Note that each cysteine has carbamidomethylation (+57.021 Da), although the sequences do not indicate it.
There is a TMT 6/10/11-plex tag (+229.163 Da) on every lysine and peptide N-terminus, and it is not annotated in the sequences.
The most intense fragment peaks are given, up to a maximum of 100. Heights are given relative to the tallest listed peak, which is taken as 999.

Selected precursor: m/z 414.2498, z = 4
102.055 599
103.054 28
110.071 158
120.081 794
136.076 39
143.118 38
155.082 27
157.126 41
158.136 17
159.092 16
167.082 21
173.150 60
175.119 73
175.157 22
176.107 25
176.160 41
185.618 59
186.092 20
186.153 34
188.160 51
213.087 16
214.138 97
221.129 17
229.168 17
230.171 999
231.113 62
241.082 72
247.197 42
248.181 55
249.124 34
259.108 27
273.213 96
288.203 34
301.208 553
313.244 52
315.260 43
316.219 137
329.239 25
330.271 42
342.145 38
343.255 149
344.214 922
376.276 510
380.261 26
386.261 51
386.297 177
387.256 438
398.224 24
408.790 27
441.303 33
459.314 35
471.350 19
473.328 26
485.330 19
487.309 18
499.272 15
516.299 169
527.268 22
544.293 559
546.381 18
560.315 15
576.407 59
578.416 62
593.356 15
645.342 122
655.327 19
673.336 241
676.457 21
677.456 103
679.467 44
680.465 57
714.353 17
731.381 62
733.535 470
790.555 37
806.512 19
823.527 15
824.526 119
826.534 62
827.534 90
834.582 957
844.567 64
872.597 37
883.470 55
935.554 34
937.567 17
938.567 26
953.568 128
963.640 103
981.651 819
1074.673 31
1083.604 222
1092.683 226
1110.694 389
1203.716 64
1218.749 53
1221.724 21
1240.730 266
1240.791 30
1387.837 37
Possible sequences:
- NAEEFTKK [99%]
Molecular formula: C66[13C]12H127N14[15N]3O21; Theoretical neutral mass: 1652.9706 Da; Precursor mass error: -0.3 ppm; Bonds covered: 6 of 7; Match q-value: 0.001; Residues whose order the peaks leave open: A2-E3
Peaks accounted for:
cleaved tag: 230.171
y(3): 834.582
b(1): 344.214
y(4): 981.651
imm F: 120.081
imm E: 102.055
b(3): 544.293
y(1): 376.276
y(2): 733.535
a(2): 387.256
y(5): 1110.694
b(4): 673.336
y(5)-H2O: 1092.683
a(3): 516.299
a(1): 316.219
a(4): 645.342
y(4)-H2O: 963.640
int(FT-H2O): 231.113
int(TK): 459.314
int(FT): 249.124
int(TK-H2O): 441.303
y(3)-H2O++: 408.790
b(2)-NH3: 398.224
b(3)-NH3: 527.268
y(6)-H2O: 1221.724
b(4)-H2O: 655.327
int(FT-CO): 221.129

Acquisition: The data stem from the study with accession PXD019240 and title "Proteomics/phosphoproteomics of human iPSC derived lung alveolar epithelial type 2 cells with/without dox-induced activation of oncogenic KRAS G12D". Derived from Homo sapiens. Conditions of this sample: strain: iPSC line with NKX2-1 GFP and SFTPC tdTomato reporters; material: iPSC-derived alveolar epithelial type 2 cells; genotype: doxycycline-inducible KRAS G12D in AAVS1; extract: whole proteome; tmt mix: doxycycline vs vehicle. Protease: trypsin. Source instrument: Q Exactive HF-X. The software merged each recognised isotope cluster into one peak at charge 1.